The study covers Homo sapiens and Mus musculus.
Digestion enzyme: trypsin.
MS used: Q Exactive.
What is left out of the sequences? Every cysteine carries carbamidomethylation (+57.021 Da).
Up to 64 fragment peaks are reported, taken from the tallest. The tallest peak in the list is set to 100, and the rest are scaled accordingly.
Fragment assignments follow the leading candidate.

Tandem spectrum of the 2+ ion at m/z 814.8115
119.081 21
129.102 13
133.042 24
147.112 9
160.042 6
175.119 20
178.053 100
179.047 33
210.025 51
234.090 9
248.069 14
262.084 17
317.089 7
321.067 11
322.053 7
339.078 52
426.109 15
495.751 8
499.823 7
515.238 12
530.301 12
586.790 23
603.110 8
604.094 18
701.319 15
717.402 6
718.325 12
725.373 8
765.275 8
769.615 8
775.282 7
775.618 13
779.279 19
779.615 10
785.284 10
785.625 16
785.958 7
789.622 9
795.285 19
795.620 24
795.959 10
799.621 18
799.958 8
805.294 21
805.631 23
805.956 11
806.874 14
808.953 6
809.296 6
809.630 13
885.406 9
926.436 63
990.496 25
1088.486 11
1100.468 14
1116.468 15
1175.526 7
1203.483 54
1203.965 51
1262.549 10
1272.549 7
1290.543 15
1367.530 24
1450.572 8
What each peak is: y1 +C at 179.047; y2 +C at 339.078; y3 +S at 426.109; y11 at 1367.530; b2 +TC at 262.084; b4 +PR at 515.238; b6 +PL at 725.373; b7 +C at 885.406; b9 +CA at 1116.468; b11 +SS at 1290.543; b12 +C at 1450.572; y2-H2O at 321.067; a2 at 234.090; imm(C(cam)) at 133.042
Hits:
1. TCPRPLCCASSCC	confident
Modifications: only the fixed ones | Chemical formula: C60H101N21O22S5 | Monoisotopic mass: 1627.6034 Da | Mass error: +3.1 ppm | Matched intensity: 22% | Cleavages seen: 8 of 12 | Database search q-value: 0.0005 | Residues whose order the peaks leave open: T1-C2, P3-R4, P5-L6, C8-A9